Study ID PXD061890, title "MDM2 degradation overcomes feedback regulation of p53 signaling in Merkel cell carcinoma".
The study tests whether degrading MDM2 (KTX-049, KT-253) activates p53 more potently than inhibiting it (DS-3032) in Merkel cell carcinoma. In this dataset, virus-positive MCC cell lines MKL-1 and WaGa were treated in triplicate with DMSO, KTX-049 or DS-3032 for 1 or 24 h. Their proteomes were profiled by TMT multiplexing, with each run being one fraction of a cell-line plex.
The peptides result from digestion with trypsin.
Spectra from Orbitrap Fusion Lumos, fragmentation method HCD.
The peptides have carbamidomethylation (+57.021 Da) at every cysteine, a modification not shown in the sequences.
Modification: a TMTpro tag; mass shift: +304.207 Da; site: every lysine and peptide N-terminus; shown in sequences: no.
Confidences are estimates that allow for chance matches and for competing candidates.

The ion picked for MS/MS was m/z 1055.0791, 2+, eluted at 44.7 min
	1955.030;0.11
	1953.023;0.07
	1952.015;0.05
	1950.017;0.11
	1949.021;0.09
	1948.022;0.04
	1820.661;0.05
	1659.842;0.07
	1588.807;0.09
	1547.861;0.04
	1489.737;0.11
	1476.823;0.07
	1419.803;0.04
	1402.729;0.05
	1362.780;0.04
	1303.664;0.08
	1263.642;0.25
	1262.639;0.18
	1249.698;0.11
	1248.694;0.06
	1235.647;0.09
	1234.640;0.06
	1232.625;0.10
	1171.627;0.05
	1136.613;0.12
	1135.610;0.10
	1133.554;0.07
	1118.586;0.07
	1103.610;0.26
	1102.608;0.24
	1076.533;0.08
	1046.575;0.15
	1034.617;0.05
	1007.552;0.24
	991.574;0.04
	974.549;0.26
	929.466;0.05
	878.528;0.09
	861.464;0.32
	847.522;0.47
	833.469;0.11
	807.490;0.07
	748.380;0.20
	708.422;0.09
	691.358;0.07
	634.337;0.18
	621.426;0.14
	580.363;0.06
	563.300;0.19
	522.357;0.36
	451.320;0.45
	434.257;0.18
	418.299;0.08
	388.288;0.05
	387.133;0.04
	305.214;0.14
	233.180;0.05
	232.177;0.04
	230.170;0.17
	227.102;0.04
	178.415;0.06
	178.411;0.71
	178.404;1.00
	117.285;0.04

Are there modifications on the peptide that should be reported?
The answer is no.

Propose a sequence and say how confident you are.
EEAGGLLQCPEVAK 99%

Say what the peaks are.
internal PE at 227.102, cleaved tag at 305.214, internal CPE at 387.133, b1 at 434.257, y1 at 451.320, y2 at 522.357, b2 at 563.300, y3 at 621.426, b3 at 634.337, b4 at 691.358, b5 at 748.380, a6 at 833.469, y5 at 847.522, b6 at 861.464, b7 at 974.549, y6 at 1007.552, parent-NH3++ at 1046.575, b8 at 1102.608, b8 iso1 at 1103.610, y7-NH3 at 1118.586, y7 at 1135.610, y7 iso1 at 1136.613, a9 at 1234.640, a9 iso1 at 1235.647, y8 at 1248.694, b9 at 1262.639, b9 iso1 at 1263.642

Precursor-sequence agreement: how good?
+0.2 ppm, based on a calculated m/z of 1055.0789.

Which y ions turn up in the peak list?
y1, y2, y3, y5, y6, y7 and y8.

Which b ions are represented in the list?
b1, b2, b3, b4, b5, b6, b7, b8 and b9.